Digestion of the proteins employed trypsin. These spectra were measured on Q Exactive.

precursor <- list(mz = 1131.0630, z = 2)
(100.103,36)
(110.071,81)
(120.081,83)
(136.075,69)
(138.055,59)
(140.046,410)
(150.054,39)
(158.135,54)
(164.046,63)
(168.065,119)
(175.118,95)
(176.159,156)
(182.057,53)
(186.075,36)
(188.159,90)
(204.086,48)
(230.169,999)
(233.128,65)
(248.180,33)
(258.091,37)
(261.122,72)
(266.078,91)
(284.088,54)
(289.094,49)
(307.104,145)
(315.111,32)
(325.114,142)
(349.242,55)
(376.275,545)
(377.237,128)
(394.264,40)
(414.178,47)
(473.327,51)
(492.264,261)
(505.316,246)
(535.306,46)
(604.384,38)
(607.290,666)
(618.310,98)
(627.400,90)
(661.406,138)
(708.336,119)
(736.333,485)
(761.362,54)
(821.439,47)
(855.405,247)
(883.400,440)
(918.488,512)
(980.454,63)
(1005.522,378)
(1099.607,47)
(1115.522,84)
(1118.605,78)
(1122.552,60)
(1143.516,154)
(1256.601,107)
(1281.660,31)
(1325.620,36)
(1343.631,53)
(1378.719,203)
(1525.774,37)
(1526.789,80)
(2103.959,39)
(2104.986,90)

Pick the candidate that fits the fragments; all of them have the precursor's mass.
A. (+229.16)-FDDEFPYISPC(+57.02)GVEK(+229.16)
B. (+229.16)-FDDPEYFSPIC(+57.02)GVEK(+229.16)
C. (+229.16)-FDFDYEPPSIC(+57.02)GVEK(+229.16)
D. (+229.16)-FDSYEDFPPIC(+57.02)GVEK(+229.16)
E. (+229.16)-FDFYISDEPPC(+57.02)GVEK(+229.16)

A
Matched b and y ions by option: 20 for A, 10 for B, 9 for C, 7 for D and 9 for E.

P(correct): 99%
Fragment matches:
120.081 Imm-F
136.075 Imm-Y
230.169 whole tag
233.128 internal-PY-CO
258.091 internal-PC(+57.02)
261.122 internal-PY
315.111 internal-PC(+57.02)G
349.242 a1
376.275 y1
377.237 b1
414.178 internal-PC(+57.02)GV
492.264 b2
505.316 y2
604.384 y3
607.290 b3
661.406 y4
708.336 a4
736.333 b4
821.439 y5
855.405 a5
883.400 b5
918.488 y6
980.454 b6
1005.522 y7
1115.522 a7
1118.605 y8
1122.552 p-NH3++
1143.516 b7
1256.601 b8
1281.660 y9
1325.620 b9-H2O
1343.631 b9
1378.719 y10
1525.774 y11